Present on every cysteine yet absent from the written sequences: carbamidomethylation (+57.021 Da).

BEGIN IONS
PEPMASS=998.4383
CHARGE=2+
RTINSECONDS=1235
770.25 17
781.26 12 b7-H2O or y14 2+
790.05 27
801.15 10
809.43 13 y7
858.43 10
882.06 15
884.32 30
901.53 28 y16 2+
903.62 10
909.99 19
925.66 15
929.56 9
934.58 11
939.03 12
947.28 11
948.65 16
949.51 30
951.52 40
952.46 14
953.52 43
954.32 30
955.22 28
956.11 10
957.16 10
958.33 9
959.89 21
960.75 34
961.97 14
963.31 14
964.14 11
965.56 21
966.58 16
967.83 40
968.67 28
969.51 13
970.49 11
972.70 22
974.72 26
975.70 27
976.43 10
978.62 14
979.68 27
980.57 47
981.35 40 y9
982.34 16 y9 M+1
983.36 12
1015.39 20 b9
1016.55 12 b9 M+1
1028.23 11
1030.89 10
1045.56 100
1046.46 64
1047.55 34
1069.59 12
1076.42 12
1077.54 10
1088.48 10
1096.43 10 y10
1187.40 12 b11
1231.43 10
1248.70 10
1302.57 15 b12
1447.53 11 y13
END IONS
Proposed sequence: GHIQLSYTDGDDCGSDKK
Chance of being right: 99%
Also possible: -
PTMs: only the fixed ones; Chemical formula: C81H126N24O33S; Explained intensity: 14%; Cleavages seen: 6 of 17; From protein: Cation-independent mannose-6-phosphate receptor (Igf2r, Q07113); Location: 554-571; Species: Mus musculus; Order not fixed by the main ion series: G1-H2, I3-L5, S6-T8, G10-D11, C13-K18

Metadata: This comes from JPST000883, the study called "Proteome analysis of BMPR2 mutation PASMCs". The sample was obtained from Mus musculus. Sample details: material: pulmonary artery smooth muscle cells; genotype: BMPR2 mutant, PERK conditional knockout; treatment: hypoxia. Proteins were digested with trypsin. Acquired on Orbitrap Fusion ETD. MS2 resolution: low (0.5 m/z tolerance).